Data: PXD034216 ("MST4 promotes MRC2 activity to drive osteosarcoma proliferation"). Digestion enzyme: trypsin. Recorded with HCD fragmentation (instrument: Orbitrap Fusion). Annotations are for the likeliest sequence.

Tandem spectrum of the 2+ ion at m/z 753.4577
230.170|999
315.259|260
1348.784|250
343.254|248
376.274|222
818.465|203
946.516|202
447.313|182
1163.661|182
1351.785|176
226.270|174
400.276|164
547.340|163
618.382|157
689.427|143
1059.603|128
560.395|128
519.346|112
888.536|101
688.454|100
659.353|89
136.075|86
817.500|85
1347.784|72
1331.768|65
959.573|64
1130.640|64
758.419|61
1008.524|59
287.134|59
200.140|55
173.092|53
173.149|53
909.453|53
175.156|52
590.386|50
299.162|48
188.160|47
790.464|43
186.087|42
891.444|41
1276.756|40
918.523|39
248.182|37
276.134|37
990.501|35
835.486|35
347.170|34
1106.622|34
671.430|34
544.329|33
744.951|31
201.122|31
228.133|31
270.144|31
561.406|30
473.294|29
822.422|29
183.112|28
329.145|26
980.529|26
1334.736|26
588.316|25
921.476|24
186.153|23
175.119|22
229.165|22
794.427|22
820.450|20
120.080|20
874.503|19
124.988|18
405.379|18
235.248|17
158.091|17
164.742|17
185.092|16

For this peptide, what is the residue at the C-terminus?
Lysine [K].

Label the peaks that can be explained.
y1 +K(tmt) 376.274
y2 +A 447.313
y3 +L 560.395
y4 +Q 688.454
y5 +E 817.500
y6 +A 888.536
y7 +A 959.573
y9 +GF 1163.661
b1 +(tmt)-I 343.254
b2 +G 400.276
b3 +F 547.340
b4 +A 618.382
b6 +AE 818.465
b7 +Q 946.516
b8 +L 1059.603
b9 +A 1130.640
y4-NH3 671.430
a1 315.259
a3 519.346
a4 590.386
a6 790.464
a7 918.523
precursor-NH3^2 744.951
internal GFA 276.134
internal AEQ 329.145
internal GFAA 347.170
F immonium 120.080
tag ion 230.170

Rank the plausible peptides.
(tmt)-IGFAAEQLAK(tmt) 0.99

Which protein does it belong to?
Dolichyl-diphosphooligosaccharide--protein glycosyltransferase subunit TUSC3 (TUSC3, Q13454), residues 171 to 180.

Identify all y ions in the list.
y1, y2, y3, y4, y5, y6, y7 and y9.